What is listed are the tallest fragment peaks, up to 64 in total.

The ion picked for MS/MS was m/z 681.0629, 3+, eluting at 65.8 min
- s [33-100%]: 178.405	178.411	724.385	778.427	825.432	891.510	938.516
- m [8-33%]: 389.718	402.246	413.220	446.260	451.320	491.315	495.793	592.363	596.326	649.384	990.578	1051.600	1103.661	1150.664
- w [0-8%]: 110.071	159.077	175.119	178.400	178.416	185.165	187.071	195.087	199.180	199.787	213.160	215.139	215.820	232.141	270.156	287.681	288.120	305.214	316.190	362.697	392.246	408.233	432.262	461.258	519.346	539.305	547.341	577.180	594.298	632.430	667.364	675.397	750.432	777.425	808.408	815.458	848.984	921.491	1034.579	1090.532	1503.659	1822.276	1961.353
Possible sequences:
1. [TMTpro]-SVTGEIVLITGAGHGIGR (prob. 99%)
Calculated mass: 2040.1652 Da; Mass error: +0.8 ppm; Explained intensity: 69%; Source protein: Estradiol 17-beta-dehydrogenase 11 (HSD17B11, Q8NBQ5); Protein's organism: Homo sapiens; Observed mass: 2040.167 Da
Identified fragments:
| m/z | ion |
|---|---|
| 110.07 | imm H |
| 159.08 | internal TG |
| 175.12 | y1 |
| 185.17 | internal IV-CO |
| 187.07 | internal GE |
| 195.09 | internal GH |
| 213.16 | internal IV |
| 215.14 | internal IT |
| 232.14 | y2 |
| 270.16 | y5++ |
| 288.12 | internal TGE |
| 305.21 | whole tag |
| 362.70 | y8++ |
| 392.25 | b1 |
| 402.25 | y4 |
| 413.22 | y9++ |
| 491.32 | b2 |
| 539.31 | y5 |
| 592.36 | b3 |
| 596.33 | y6 |
| 649.38 | b4 |
| 667.36 | y7 |
| 724.39 | y8 |
| 750.43 | a5 |
| 778.43 | b5 |
| 808.41 | y9-NH3 |
| 825.43 | y9 |
| 848.98 | b15++ |
| 891.51 | b6 |
| 921.49 | y10-NH3 |
| 938.52 | y10 |
| 990.58 | b7 |
| 1034.58 | y11-NH3 |
| 1051.60 | y11 |
| 1103.66 | b8 |
| 1150.66 | y12 |

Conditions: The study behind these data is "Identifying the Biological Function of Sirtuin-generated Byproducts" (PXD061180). The biological source of the sample is Homo sapiens. Conditions of this sample: strain: HCT116; material: cell lysate; extract: soluble fraction after 48-58 °C heat gradient; multiplexed treatments: water control, O-acetyl-ADP-ribose, ADP-ribose, nicotinamide, NAD, AMP (1 mM each). Peptides were produced with trypsin as the protease. Acquired on Orbitrap Fusion Lumos with HCD.